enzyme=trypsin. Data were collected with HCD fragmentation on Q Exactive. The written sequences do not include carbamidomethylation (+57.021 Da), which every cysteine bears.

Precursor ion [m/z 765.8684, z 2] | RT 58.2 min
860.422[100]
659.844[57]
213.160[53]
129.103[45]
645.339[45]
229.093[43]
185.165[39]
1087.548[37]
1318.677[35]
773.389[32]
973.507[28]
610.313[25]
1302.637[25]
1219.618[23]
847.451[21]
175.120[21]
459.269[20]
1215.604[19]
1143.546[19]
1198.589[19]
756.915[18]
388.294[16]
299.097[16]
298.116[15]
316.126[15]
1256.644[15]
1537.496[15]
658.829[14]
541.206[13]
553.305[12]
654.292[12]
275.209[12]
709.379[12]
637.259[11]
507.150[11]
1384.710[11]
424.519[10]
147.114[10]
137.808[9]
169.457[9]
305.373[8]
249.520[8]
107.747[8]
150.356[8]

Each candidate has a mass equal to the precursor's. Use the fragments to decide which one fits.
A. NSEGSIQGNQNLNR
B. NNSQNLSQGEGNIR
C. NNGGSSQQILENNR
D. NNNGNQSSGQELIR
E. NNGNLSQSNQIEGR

Best fit: B

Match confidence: 0.99
Annotation: 175.120 is y1 | 229.093 is b2 | 298.116 is b3-H2O | 299.097 is b3-NH3 | 316.126 is b3 | 459.269 is y4 | 541.206 is b5-NH3 | 645.339 is y6 | 654.292 is b6-NH3 | 773.389 is y7 | 860.422 is y8 | 973.507 is y9 | 1087.548 is y10 | 1198.589 is y11-NH3 | 1215.604 is y11 | 1302.637 is y12